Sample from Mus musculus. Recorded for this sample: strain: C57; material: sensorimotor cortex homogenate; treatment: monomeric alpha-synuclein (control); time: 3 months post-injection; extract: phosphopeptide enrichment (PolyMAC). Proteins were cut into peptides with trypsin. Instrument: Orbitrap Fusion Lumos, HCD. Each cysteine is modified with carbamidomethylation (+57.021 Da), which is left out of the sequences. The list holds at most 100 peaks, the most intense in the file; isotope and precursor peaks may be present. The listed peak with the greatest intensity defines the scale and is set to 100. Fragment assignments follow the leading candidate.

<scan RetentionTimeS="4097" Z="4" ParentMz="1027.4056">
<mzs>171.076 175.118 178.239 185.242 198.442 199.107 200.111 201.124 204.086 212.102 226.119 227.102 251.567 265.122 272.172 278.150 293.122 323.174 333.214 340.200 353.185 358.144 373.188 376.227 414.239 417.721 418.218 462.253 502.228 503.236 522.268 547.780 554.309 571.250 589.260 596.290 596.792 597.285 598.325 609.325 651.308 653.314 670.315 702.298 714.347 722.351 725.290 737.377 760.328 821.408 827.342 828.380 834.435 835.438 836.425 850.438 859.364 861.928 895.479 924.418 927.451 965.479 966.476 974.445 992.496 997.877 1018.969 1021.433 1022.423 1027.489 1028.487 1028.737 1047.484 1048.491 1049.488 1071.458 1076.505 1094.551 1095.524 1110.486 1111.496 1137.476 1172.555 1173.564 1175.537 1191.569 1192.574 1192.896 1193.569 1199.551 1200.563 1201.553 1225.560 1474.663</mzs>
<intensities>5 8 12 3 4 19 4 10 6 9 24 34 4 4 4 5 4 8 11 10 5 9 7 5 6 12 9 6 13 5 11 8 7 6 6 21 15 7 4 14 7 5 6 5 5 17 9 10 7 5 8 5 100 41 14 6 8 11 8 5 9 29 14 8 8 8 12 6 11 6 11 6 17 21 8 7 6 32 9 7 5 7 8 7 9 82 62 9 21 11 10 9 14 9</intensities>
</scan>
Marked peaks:
333.214 → y3 +SVK
462.253 → y4 +E
609.325 → y5 +F
737.377 → y6 +Q
834.435 → y7 +P
417.721 → y7++
965.479 → y8 +M
1191.569 → y10 +PE
596.290 → y10++
414.239 → b4
598.325 → b6 +PS
1022.423 → b9 +S(+79.97)QE
1076.505 → y9-H2O
1110.486 → y20-H3PO4++
199.107 → b4-NH3++
725.290 → b14-H3PO4++
201.124 → a2
358.144 → int. PEM
373.188 → int. PQF
502.228 → int. PQFE
589.260 → int. PQFES
418.218 → y7++ isotope
503.236 → int. PQFE isotope
596.792 → y10++ isotope
835.438 → y7 isotope
966.476 → y8 isotope
1192.574 → y10 isotope
1193.569 → y10 2nd isotope
Match: DLKGPSS(+79.97)QEDES(+79.97)GGLEDS(+79.97)PDRGACSTPEMPQFESVK, probability 0.40 / DLKGPS(+79.97)SQEDES(+79.97)GGLEDS(+79.97)PDRGACSTPEMPQFESVK, probability 0.10 / DLKGPSS(+79.97)QEDES(+79.97)GGLEDSPDRGACST(+79.97)PEMPQFESVK, probability 0.10 / DLKGPSS(+79.97)QEDES(+79.97)GGLEDSPDRGACS(+79.97)TPEMPQFESVK, probability 0.05
Precursor neutral mass: 4105.593 Da